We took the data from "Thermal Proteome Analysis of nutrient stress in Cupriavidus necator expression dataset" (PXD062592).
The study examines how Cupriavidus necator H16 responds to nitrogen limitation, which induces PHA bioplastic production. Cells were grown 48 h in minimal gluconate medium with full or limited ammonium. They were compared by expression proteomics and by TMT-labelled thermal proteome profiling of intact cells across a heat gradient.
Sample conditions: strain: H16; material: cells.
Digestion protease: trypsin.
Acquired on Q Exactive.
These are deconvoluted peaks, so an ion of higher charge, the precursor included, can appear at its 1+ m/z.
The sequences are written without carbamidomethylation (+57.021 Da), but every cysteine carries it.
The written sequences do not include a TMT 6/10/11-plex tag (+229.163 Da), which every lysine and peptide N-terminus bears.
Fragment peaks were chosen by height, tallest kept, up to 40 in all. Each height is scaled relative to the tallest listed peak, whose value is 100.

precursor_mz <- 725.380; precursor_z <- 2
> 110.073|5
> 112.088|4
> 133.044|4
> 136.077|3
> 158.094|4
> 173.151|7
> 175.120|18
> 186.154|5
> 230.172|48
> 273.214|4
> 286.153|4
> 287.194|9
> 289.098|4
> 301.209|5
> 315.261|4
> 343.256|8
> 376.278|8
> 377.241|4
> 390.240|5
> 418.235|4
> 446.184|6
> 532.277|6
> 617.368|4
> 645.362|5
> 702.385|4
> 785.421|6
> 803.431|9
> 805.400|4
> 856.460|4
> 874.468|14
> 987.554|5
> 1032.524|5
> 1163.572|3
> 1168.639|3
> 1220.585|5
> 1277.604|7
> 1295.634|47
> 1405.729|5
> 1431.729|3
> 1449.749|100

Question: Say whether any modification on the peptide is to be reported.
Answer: No modification to report.

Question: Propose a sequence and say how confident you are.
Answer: GMGGIGTAICQR (near certain)

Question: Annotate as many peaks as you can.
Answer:
ion	m/z
y(1) +R	175.120
y(7)	805.400
y(10) +GGI	1032.524
y(11) +M	1163.572
b(1) +G	287.194
b(2) +M	418.235
b(4) +GG	532.277
b(5) +I	645.362
b(6) +G	702.385
b(7) +T	803.431
b(8) +A	874.468
b(9) +I	987.554
y(1)-17	158.094
y(2)-17	286.153
y(3)-17	446.184
b(7)-18	785.421
b(8)-18	856.460
a(2)	390.240
a(5)	617.368
prec	1449.749
Imm-R-17	112.088
Imm-C(cam)	133.044
intact tag	230.172

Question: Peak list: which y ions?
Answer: y1, y7, y10 and y11.

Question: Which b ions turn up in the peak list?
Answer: b1, b2, b4, b5, b6, b7, b8 and b9.

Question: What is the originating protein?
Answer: Acetoacetyl-CoA reductase (phaB, P14697), residues 11 to 22.